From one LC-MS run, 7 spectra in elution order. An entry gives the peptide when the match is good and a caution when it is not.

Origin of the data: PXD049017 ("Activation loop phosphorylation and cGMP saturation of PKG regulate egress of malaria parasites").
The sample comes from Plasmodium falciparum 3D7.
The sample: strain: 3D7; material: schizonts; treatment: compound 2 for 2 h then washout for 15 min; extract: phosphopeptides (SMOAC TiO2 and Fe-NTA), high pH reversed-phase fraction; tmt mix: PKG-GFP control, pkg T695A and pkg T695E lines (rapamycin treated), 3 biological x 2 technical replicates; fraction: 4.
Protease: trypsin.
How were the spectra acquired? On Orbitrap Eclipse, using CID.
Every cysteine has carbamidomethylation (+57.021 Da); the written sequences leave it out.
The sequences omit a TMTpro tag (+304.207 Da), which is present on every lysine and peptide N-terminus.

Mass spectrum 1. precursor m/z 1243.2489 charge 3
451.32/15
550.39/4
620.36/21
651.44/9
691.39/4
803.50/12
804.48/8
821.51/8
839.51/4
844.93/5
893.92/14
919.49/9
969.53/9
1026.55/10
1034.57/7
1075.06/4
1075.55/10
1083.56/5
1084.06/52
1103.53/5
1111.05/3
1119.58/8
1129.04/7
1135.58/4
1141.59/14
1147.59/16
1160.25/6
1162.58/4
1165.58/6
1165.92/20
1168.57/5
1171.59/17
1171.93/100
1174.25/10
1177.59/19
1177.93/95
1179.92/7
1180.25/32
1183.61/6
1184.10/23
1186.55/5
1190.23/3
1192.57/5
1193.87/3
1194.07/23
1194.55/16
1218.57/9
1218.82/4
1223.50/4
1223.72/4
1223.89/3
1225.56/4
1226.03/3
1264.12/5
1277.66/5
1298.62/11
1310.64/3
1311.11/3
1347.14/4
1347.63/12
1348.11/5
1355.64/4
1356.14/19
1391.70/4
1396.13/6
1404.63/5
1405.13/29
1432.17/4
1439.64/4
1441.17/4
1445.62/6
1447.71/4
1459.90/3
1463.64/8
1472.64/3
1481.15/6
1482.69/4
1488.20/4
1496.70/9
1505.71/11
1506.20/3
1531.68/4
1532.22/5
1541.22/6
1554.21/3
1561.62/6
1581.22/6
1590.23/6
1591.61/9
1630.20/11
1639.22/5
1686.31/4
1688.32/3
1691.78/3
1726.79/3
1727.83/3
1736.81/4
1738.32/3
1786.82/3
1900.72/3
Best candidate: SIDALTENENNKNDAECS(ph)DS(ph)TTVK
Assignment confidence: more likely than not
Competing matches: SIDALTENENNKNDAECS(ph)DST(ph)TVK (less likely)
Protein: Polyadenylate-binding protein-interacting protein 1, putative (PF3D7_1107300, Q8IIS9) | Observed mass: 3726.725 Da
Fragment assignments for the leading candidate: 451.32 (y1) | 550.39 (y2) | 620.36 (b3) | 651.44 (y3) | 691.39 (b4) | 804.48 (b5) | 821.51 (y5-H3PO4) | 919.49 (y5) | 969.53 (b12²⁺) | 1026.55 (b13²⁺) | 1034.57 (b7) | 1075.06 (b14-H2O²⁺) | 1075.55 (b14-NH3²⁺) | 1084.06 (b14²⁺) | 1103.53 (y7-H3PO4) | 1119.58 (b15²⁺) | 1184.10 (b16²⁺) | 1264.12 (b17²⁺) | 1277.66 (b9) | 1298.62 (b18-H3PO4²⁺) | 1356.14 (b19-H3PO4²⁺) | 1391.70 (b10) | 1396.13 (b19-H2O²⁺) | 1405.13 (b19²⁺) | 1439.64 (b20-H3PO4²⁺) | 1463.64 (y10-H3PO4) | 1561.62 (y10) | 1590.23 (b23-H3PO4²⁺) | 1630.20 (b23-H2O²⁺) | 1639.22 (b23²⁺)

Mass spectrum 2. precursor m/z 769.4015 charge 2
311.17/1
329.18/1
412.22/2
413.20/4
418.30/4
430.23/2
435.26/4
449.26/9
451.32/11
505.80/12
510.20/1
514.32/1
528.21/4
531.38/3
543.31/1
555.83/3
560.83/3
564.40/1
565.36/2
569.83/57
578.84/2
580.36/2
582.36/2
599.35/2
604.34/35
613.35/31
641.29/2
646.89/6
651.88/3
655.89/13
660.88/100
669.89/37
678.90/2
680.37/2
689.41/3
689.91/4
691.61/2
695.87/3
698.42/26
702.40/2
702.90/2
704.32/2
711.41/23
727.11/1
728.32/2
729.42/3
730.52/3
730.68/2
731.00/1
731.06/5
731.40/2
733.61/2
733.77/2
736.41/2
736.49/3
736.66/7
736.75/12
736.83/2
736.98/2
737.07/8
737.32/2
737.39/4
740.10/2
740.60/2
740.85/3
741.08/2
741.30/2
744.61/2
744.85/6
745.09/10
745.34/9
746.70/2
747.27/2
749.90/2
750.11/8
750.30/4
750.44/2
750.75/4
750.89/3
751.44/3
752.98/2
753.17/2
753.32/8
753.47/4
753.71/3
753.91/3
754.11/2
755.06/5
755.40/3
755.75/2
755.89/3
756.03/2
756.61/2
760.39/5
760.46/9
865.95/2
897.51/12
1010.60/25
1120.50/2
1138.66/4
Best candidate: IINDHIQS(ph)LT
Assignment confidence: highly likely
Competing matches: IINDHIQSLT(ph) (less likely)
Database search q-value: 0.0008 | Protein: PPPDE peptidase domain-containing protein, putative (PF3D7_1217900, Q8I5M9) | Observed mass: 1536.788 Da
Fragment assignments for the leading candidate: 418.30 (b1) | 430.23 (y4-H3PO4) | 449.26 (b5²⁺) | 505.80 (b6²⁺) | 510.20 (y4-H2O) | 528.21 (y4) | 531.38 (b2) | 543.31 (y5-H3PO4) | 560.83 (b7-H2O²⁺) | 569.83 (b7²⁺) | 604.34 (b8-H3PO4²⁺) | 641.29 (y5) | 660.88 (b9-H3PO4²⁺) | 680.37 (y6-H3PO4) | 760.39 (precursor-H2O²⁺) | 760.46 (b4) | 897.51 (b5) | 1010.60 (b6) | 1120.50 (y9) | 1138.66 (b7)

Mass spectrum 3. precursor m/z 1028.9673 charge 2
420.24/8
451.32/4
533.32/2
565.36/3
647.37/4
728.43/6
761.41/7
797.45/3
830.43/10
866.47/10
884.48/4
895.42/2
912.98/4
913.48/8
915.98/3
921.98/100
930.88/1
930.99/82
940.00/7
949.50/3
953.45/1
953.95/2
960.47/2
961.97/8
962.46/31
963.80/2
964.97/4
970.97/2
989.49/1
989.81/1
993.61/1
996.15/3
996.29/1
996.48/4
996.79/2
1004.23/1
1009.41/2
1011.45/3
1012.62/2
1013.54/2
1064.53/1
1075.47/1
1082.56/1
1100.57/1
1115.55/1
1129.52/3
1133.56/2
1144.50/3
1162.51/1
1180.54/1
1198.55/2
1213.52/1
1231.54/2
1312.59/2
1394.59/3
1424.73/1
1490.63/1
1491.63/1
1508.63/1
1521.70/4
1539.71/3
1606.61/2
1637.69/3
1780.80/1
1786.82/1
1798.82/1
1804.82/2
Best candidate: DLNNS(ph)FSS(ph)YNK
Assignment confidence: almost certain
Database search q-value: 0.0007 | Protein: Uncharacterized protein (PF3D7_1239800, Q8I525) | Observed mass: 2055.920 Da
Fragment assignments: 420.24 (b1) | 451.32 (y1) | 533.32 (b2) | 565.36 (y2) | 647.37 (b3) | 728.43 (y3) | 761.41 (b4) | 797.45 (y4-H3PO4) | 830.43 (b5-H3PO4) | 884.48 (y5-H3PO4) | 895.42 (y4) | 1064.53 (b7-H3PO4) | 1075.47 (b6) | 1129.52 (y6) | 1144.50 (b7-H2O) | 1162.51 (b7) | 1198.55 (y7-H3PO4) | 1231.54 (b8-H3PO4) | 1312.59 (y8-H3PO4) | 1394.59 (b9-H3PO4) | 1508.63 (b10-H3PO4) | 1539.71 (y10-H3PO4) | 1606.61 (b10) | 1637.69 (y10)

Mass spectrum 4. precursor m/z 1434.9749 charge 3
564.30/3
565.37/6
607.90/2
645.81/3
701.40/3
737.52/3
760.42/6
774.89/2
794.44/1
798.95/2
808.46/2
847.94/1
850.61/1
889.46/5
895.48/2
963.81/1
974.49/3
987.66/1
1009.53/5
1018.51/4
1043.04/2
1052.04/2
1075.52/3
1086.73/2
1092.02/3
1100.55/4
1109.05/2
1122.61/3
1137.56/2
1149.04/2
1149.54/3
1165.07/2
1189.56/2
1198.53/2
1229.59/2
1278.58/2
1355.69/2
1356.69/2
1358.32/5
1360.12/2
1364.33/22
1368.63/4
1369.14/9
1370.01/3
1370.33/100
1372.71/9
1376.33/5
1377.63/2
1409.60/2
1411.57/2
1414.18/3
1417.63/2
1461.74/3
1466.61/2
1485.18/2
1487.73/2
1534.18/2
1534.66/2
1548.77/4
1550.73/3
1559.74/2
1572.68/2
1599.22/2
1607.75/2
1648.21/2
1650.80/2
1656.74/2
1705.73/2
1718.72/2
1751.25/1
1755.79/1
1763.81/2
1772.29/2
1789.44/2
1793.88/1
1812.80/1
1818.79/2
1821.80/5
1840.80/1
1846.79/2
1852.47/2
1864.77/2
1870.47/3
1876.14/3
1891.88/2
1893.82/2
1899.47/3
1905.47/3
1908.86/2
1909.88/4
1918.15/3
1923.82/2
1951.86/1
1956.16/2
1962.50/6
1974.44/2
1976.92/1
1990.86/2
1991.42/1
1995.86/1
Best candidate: KIHVQS(ph)S(ph)EDENEDDEEYDSYINTNDNK
Assignment confidence: highly likely
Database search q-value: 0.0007 | Protein: Uncharacterized protein (PF3D7_0609700, C6KSU4) | Observed mass: 4301.903 Da
Fragment assignments: 565.37 (y2) | 607.90 (b5²⁺) | 737.52 (b1) | 774.89 (b7²⁺) | 794.44 (y4) | 847.94 (b9-H3PO4²⁺) | 850.61 (b2) | 895.48 (y5) | 987.66 (b3) | 1009.53 (y6) | 1086.73 (b4) | 1122.61 (y7) | 1149.04 (b14-H3PO4²⁺) | 1149.54 (b14-H3PO4²⁺ iso1) | 1355.69 (y9-NH3) | 1356.69 (y9-NH3 iso1) | 1372.71 (y9) | 1487.73 (y10) | 1548.77 (b7) | 1650.80 (y11)

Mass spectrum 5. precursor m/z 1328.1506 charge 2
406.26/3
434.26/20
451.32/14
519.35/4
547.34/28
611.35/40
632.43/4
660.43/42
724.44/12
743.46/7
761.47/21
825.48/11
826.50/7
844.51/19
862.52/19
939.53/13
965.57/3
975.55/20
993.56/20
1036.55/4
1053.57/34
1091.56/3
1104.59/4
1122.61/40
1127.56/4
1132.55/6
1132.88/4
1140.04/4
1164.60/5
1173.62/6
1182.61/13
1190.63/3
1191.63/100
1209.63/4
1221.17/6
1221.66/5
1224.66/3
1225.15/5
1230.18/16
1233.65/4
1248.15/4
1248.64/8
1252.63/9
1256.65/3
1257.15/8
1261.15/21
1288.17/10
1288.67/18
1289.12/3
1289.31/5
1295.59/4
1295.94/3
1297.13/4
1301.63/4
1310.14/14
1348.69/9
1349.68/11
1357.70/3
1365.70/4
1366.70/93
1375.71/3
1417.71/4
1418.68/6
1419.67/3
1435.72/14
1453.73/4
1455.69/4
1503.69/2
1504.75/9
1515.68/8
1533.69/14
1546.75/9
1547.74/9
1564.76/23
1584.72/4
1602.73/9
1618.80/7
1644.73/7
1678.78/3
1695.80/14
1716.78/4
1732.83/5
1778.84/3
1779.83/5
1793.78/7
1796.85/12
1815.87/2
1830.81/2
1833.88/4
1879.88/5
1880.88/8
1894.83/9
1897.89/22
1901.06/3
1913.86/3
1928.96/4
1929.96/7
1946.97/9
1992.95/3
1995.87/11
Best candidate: EIITTMES(ph)PSENNTICK
Assignment confidence: highly likely
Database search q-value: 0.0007 | Protein: Uncharacterized protein (PF3D7_1237500, Q8I548) | Observed mass: 2654.287 Da
Fragment assignments: 406.26 (a1) | 434.26 (b1) | 451.32 (y1) | 519.35 (a2) | 547.34 (b2) | 611.35 (y2) | 632.43 (a3) | 660.43 (b3) | 724.44 (y3) | 743.46 (b4-H2O) | 761.47 (b4) | 825.48 (y4) | 844.51 (b5-H2O) | 862.52 (b5) | 939.53 (y5) | 965.57 (a6) | 975.55 (b6-H2O) | 993.56 (b6) | 1036.55 (y6-NH3) | 1053.57 (y6) | 1104.59 (b7-H2O) | 1122.61 (b7) | 1164.60 (y7-H2O) | 1182.61 (y7) | 1191.63 (b8-H3PO4) | 1288.67 (b9-H3PO4) | 1348.69 (y9-H2O) | 1349.68 (y9-NH3) | 1366.70 (y9) | 1375.71 (b10-H3PO4) | 1435.72 (y10-H3PO4) | 1455.69 (b10-H2O) | 1504.75 (b11-H3PO4) | 1515.68 (y10-H2O) | 1533.69 (y10) | 1564.76 (y11-H3PO4) | 1584.72 (b11-H2O) | 1602.73 (b11) | 1618.80 (b12-H3PO4) | 1644.73 (y11-H2O) | 1695.80 (y12-H3PO4) | 1716.78 (b12) | 1732.83 (b13-H3PO4) | 1793.78 (y12) | 1796.85 (y13-H3PO4) | 1830.81 (b13) | 1833.88 (b14-H3PO4) | 1894.83 (y13) | 1897.89 (y14-H3PO4) | 1913.86 (b14-H2O) | 1946.97 (b15-H3PO4) | 1995.87 (y14)

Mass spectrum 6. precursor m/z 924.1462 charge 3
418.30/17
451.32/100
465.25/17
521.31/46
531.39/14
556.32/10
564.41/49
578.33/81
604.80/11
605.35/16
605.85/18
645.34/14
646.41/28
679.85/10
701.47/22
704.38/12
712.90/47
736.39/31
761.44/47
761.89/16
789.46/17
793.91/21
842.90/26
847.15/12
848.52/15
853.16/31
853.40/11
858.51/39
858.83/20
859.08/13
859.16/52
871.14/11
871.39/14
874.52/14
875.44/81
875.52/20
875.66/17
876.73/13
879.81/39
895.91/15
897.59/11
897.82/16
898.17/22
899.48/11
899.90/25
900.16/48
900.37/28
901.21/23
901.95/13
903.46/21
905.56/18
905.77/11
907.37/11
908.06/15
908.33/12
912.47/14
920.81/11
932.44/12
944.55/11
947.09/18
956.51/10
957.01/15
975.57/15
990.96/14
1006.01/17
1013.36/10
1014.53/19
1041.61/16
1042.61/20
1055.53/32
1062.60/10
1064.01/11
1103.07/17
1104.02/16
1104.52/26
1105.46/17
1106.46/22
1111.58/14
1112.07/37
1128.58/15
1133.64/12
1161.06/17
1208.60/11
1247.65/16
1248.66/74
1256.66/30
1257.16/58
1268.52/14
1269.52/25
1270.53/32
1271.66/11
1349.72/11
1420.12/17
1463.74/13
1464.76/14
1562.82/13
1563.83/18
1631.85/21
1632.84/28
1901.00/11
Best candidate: LLDDITSADTNVS(ph)PNEHLK
Assignment confidence: almost certain
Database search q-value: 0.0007 | Protein: U3 small nucleolar RNA-associated protein 14, putative (PF3D7_0803100, Q8IAN1) | Observed mass: 2769.417 Da
Fragment assignments: 418.30 (b1) | 451.32 (y1) | 521.31 (y6²⁺) | 531.39 (b2) | 564.41 (y2) | 604.80 (y7²⁺) | 605.35 (y8-H3PO4²⁺) | 605.85 (y8-H3PO4²⁺ iso1) | 646.41 (b3) | 701.47 (y3) | 712.90 (y10-H3PO4²⁺) | 761.44 (b4) | 761.89 (y10²⁺) | 874.52 (b5) | 944.55 (y5) | 956.51 (y15-H3PO4²⁺) | 957.01 (y15-H3PO4²⁺ iso1) | 975.57 (b6) | 1041.61 (y6) | 1062.60 (b7) | 1104.02 (b17²⁺) | 1104.52 (b17²⁺ iso1) | 1111.58 (b18-H3PO4²⁺) | 1112.07 (b18-H3PO4²⁺ iso1) | 1133.64 (b8) | 1208.60 (y7) | 1248.66 (b9) | 1349.72 (b10) | 1562.82 (b12) | 1563.83 (b12 iso1) | 1631.85 (b13-H3PO4) | 1632.84 (b13-H3PO4 iso1)

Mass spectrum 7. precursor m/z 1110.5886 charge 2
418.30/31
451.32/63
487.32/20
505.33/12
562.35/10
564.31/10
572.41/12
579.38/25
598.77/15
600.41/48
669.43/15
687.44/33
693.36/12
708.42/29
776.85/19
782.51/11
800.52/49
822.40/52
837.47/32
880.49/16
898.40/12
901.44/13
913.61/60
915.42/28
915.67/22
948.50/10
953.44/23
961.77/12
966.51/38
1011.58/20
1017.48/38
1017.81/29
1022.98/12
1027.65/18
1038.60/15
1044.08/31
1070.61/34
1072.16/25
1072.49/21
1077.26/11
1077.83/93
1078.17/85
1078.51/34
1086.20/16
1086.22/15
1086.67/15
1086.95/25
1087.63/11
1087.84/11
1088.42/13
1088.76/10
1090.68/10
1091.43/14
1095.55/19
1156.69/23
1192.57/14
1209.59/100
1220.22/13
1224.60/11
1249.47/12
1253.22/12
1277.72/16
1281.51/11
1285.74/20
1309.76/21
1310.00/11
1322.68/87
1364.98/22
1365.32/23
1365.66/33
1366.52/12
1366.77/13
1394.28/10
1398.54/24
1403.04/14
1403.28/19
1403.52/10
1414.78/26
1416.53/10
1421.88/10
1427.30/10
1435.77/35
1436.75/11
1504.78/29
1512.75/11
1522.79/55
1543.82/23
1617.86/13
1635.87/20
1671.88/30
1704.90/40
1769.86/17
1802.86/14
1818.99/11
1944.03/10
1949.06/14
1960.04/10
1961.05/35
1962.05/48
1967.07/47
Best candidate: LS(ph)ISIINEEEEQK
Assignment confidence: more likely than not
Competing matches: LSIS(ph)IINEEEEQK (less likely)
Protein: Cation transporting P-ATPase (PF3D7_0504000, Q8I461) | Observed mass: 2219.163 Da
Fragment assignments for the leading candidate: 418.30 (b1) | 451.32 (y1) | 487.32 (b2-H3PO4) | 562.35 (y2-NH3) | 579.38 (y2) | 600.41 (b3-H3PO4) | 687.44 (b4-H3PO4) | 708.42 (y3) | 800.52 (b5-H3PO4) | 837.47 (y4) | 880.49 (b5-H2O) | 913.61 (b6-H3PO4) | 948.50 (y5-H2O) | 966.51 (y5) | 1011.58 (b6) | 1027.65 (b7-H3PO4) | 1095.55 (y6) | 1156.69 (b8-H3PO4) | 1192.57 (y7-NH3) | 1209.59 (y7) | 1285.74 (b9-H3PO4) | 1322.68 (y8) | 1414.78 (b10-H3PO4) | 1435.77 (y9) | 1504.78 (y10-H2O) | 1512.75 (b10) | 1522.79 (y10) | 1543.82 (b11-H3PO4) | 1617.86 (y11-H2O) | 1635.87 (y11) | 1671.88 (b12-H3PO4) | 1704.90 (y12-H3PO4) | 1769.86 (b12)